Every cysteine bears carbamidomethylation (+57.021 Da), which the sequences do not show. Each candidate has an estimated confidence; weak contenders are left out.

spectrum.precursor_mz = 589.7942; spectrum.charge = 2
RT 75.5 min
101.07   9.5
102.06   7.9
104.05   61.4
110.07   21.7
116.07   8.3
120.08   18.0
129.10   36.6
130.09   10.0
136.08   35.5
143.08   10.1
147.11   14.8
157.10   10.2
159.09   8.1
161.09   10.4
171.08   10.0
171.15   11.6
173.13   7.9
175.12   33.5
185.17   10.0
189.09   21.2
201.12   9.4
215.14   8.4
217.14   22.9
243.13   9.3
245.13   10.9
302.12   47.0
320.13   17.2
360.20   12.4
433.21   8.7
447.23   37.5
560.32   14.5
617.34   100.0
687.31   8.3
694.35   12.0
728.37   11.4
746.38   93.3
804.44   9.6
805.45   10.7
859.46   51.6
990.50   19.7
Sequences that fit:
  STMLEGLSAGGR [0.99]
Elemental formula: C47H83N15O18S | Calculated monoisotopic mass: 1177.5761 Da | Precursor error: -1.9 ppm | Backbone bonds with an ion: 8 of 11 | Cleavage: one end was not made by the enzyme | Order taken from the database: S1-T2, A9-G11
Assignments: imm(E) at 102.06, imm(M) at 104.05, a2 at 161.09, b2-H2O at 171.08, LS-CO internal at 173.13, y1 at 175.12, b2 at 189.09, LS internal at 201.12, LE-CO internal at 215.14, ML-CO internal at 217.14, LE internal at 243.13, ML internal at 245.13, b3-H2O at 302.12, b3 at 320.13, y4 at 360.20, b4 at 433.21, y5 at 447.23, y6 at 560.32, y7 at 617.34, y8-H2O at 728.37, y8 at 746.38, y9 at 859.46, y10 at 990.50

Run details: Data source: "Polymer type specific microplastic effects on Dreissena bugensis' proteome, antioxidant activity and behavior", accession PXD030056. The sample originates from Dreissena rostriformis bugensis. Cleaved with trypsin. These spectra were measured on Q Exactive HF-X.